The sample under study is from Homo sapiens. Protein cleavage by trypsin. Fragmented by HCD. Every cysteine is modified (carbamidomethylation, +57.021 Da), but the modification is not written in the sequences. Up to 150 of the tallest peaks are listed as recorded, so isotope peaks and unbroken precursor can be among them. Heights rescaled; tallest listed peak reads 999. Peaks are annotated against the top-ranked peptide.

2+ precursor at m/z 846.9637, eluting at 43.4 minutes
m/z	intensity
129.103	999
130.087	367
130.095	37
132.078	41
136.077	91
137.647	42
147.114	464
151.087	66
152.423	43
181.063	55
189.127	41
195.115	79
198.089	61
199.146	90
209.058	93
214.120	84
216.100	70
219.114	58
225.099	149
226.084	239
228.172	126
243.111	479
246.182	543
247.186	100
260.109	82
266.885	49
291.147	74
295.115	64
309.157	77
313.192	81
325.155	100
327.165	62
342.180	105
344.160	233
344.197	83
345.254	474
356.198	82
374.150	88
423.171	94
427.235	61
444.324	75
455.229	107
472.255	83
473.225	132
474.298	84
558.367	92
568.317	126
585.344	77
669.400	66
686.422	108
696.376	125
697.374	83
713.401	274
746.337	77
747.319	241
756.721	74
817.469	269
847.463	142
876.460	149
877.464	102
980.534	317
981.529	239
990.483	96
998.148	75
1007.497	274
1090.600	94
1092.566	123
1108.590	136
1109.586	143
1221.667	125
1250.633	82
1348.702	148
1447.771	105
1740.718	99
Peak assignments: 147.114 is y1, 246.182 is y2, 345.254 is y3, 444.324 is y4, 558.367 is y5, 686.422 is y6, 817.469 is y7, 980.534 is y8, 1108.590 is y9, 1221.667 is y10, 344.197 is b3, 472.255 is b4, 585.344 is b5, 713.401 is b6, 876.460 is b7, 1007.497 is b8, 1348.702 is b11, 1447.771 is b12, 129.103 is y1-18, 130.087 is y1-17, 228.172 is y2-18, 669.400 is y6-17, 327.165 is b3-17, 455.229 is b4-17, 568.317 is b5-17, 696.376 is b6-17, 990.483 is b8-17, 198.089 is int TN-18, 199.146 is int VV, 214.120 is int NV, 216.100 is int TN, 243.111 is int NQ, 260.109 is int MQ, 295.115 is int YM, 313.192 is int NVV, 342.180 is int QNV, 344.160 is int TNQ, 356.198 is int NQL, 374.150 is int MQN, 423.171 is int QYM, 473.225 is int MQNV, 136.077 is imm. Y, 247.186 is y2 M+1, 697.374 is b6-17 M+1, 877.464 is b7 M+1, 981.529 is y8 M+1, 1109.586 is y9 M+1
Candidate sequences:
- KTNQLQYMQNVVVK (0.99)
Modifications: none
Chemical formula: C74H125N21O22S
Share of listed intensity explained: 78%
From protein: Bromodomain-containing protein 3 (BRD3, Q15059)
Protein's organism: Homo sapiens
Residues whose order the peaks leave open: K1-N3